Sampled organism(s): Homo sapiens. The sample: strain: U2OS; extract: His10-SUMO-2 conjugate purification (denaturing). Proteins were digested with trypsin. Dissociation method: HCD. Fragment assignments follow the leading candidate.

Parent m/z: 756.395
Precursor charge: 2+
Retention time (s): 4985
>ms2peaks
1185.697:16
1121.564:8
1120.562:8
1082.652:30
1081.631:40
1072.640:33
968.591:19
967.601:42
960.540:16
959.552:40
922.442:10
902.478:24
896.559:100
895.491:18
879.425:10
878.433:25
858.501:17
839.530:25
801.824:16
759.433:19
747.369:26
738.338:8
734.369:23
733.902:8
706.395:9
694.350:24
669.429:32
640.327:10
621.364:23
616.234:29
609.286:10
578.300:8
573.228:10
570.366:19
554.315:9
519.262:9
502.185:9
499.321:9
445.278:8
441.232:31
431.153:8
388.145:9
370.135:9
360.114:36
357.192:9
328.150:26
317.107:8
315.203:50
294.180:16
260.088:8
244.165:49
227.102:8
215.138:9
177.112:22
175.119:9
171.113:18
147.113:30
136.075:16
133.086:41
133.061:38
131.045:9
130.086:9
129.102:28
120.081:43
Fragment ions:
129.102 y1-H2O
130.086 y1-NH3
131.045 b1
147.113 y1
244.165 y2
315.203 y3
360.114 b4
431.153 b5
499.321 y5
570.366 y6
616.234 b7
669.429 y7
839.530 y9
896.559 y10
967.601 y11
1081.631 y12
Rank 1: (+43.01)-SGDGANAGGLVAAIAPK
Probability: 0.99
Modified residues: carbamylation on the N-terminus; Molecular formula: C63H106N20O23; Monoisotopic mass: 1510.7740 Da; Species: Homo sapiens; Precursor neutral mass: 1510.775 Da; Order taken from the database: G2-G4, G9-L10, A13-I14